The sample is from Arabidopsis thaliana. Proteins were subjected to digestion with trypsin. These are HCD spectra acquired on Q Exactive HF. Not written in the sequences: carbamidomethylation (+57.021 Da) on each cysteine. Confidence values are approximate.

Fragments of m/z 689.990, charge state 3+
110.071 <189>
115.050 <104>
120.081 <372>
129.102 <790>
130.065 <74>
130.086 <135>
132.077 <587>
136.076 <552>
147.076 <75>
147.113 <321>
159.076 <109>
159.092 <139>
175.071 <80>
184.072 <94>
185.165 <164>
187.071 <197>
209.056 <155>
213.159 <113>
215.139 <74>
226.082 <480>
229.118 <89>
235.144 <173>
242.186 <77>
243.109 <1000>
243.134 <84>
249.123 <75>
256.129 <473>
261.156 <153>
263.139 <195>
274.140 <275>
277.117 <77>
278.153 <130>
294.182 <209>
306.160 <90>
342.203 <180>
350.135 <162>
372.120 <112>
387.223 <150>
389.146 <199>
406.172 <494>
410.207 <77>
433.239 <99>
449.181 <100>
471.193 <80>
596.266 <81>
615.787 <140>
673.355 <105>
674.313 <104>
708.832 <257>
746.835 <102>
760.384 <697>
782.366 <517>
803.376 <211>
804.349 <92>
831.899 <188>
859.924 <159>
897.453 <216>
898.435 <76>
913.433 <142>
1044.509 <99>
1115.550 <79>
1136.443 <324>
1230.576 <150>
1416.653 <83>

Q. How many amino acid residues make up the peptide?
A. Residue count: 17.

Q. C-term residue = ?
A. Residue: lysine (K).

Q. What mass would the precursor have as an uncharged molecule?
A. Result 2066.948 Da; calc: (m/z − 1.00728) × 3.

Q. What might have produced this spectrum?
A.
* NQYVFWDAFHPTETANK [0.99]

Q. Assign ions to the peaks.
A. 147.113 [y1], 261.156 [y2], 433.239 [y4], 760.384 [y7], 1044.509 [y9], 1115.550 [y10], 1230.576 [y11], 615.787 [y11 2+], 1416.653 [y12], 708.832 [y12 2+], 782.366 [y13 2+], 831.899 [y14 2+], 913.433 [y15 2+], 243.109 [b2], 406.172 [b3], 129.102 [y1-H2O], 130.086 [y1-NH3], 226.082 [b2-NH3], 389.146 [b3-NH3], 159.076 [internal DA-CO], 187.071 [internal DA], 235.144 [internal YV-CO], 263.139 [internal YV], 410.207 [internal YVF], 449.181 [internal FWD], 110.071 [immonium H], 120.081 [immonium F], 136.076 [immonium Y], 159.092 [immonium W]

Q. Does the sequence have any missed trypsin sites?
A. None.